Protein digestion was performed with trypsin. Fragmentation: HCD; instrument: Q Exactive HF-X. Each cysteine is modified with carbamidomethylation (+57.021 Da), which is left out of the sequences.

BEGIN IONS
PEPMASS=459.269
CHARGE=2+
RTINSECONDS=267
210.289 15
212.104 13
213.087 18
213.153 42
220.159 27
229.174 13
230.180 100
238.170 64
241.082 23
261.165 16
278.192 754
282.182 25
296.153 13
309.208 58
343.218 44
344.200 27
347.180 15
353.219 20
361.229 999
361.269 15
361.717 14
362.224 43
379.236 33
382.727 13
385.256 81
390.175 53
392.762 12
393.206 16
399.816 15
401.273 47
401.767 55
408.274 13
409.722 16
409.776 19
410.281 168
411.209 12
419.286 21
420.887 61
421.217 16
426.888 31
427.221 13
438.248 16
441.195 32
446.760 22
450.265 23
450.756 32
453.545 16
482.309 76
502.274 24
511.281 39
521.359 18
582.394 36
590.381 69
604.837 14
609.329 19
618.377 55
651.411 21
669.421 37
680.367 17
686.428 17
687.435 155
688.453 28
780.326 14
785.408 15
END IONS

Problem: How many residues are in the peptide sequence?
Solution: It contains 8 residues.

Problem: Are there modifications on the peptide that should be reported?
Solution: Yes: a SILAC label on K1, phosphorylation on S3 and a SILAC label on K8.

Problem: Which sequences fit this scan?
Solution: K[+4.0251]PS[+79.9663]LVASK[+4.0251]
Conf.: secure, 99%

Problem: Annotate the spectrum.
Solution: y2 at 238.170; y3 at 309.208; y4 at 408.274; y5 at 521.359; y7 at 785.408; y7 2+ at 393.206; b2 at 230.180; b5 at 609.329; b6 at 680.367; y2-H2O at 220.159; y6-H3PO4 at 590.381; y7-H3PO4 at 687.435; b2-NH3 at 213.153; b6-H3PO4 at 582.394; b7-H3PO4 at 669.421; precursor-H3PO4 2+ at 410.281; precursor-H2O 2+ at 450.265; precursor-NH3 2+ at 450.756

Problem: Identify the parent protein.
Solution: cAMP-regulated phosphoprotein 19 (ARPP19, P56211), residues 102 to 109.

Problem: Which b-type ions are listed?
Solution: b2, b5 and b6.

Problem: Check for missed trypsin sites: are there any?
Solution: No missed sites.

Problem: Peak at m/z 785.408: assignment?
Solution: Assignment for m/z 785.408: y7, i.e. the last 7 residues (PSLVASK), charge 1+.